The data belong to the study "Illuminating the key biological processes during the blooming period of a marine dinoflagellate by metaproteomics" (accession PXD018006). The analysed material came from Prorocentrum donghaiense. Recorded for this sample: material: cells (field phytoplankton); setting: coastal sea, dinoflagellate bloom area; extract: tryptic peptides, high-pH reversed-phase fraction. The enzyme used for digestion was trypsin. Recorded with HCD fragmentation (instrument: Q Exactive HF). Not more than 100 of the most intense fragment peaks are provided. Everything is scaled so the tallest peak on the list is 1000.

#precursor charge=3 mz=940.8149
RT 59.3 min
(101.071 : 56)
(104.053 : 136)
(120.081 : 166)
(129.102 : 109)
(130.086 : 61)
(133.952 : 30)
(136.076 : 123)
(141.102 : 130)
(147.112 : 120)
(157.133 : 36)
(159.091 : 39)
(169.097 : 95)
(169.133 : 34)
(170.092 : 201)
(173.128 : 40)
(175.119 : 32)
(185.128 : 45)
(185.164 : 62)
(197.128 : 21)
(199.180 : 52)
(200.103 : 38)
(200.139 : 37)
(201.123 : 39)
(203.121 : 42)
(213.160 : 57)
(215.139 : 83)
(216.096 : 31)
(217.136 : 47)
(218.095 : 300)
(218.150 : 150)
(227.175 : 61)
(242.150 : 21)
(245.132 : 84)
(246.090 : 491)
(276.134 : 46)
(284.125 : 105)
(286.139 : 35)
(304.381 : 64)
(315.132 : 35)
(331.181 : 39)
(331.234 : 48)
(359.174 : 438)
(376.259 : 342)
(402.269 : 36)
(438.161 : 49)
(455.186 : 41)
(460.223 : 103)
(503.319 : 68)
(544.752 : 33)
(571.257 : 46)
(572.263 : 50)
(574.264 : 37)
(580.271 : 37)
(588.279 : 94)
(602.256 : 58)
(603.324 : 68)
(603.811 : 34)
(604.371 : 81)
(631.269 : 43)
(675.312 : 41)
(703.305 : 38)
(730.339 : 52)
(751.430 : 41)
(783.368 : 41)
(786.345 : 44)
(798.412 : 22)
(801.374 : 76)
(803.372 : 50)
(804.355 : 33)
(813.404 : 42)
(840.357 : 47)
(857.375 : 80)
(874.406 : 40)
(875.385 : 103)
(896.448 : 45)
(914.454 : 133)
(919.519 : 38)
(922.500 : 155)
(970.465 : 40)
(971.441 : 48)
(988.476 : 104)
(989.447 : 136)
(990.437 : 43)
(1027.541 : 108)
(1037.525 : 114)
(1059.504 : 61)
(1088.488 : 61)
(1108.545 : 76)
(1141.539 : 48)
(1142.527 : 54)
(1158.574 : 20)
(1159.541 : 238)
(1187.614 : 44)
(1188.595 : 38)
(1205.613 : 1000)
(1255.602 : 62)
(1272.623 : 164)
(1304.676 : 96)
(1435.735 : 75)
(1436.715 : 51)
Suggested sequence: NMITGASQADVALIMVPADGNFTTAIAK
Chance of being right: 0.99
PTMs: none
Theoretical neutral mass: 2819.4198 Da
Matched intensity: 67%
Bond coverage: 21 of 27
Measured neutral mass: 2819.423 Da
Identified fragments:
mz,ion
101.071,immonium Q
104.053,immonium M
120.081,immonium F
129.102,y1-H2O+
130.086,y1-NH3+
141.102,int. PA-CO
147.112,y1+
157.133,int. AL-CO
169.097,int. PA
169.133,int. VP-CO
185.128,int. AL
197.128,int. VP
199.180,int. LI-CO
200.103,int. QA
200.139,y2-H2O+
201.123,y2-NH3+
215.139,int. IT
216.096,int. SQ
217.136,int. MI-CO
218.095,a2+
218.150,y2+
227.175,int. LI
245.132,int. MI
246.090,b2+
284.125,int. PAD
286.139,int. ADV
315.132,int. QAD
331.181,a3+
331.234,y3+
359.174,b3+
402.269,y4+
455.186,int. PADGN
460.223,b4+
503.319,y5+
571.257,b6-NH3+
588.279,b6+
602.256,int. PADGNF
604.371,y6+
675.312,b7+
751.430,y7+
786.345,b8-NH3+
803.372,b8+
857.375,b9-NH3+
874.406,b9+
922.500,y9+
1037.525,y10+
1141.539,b12-H2O+
1159.541,b12+
1187.614,y12-H2O+
1188.595,y12-NH3+
1205.613,y12+
1255.602,b13-NH3+
1272.623,b13+
1304.676,y13+
1435.735,y14+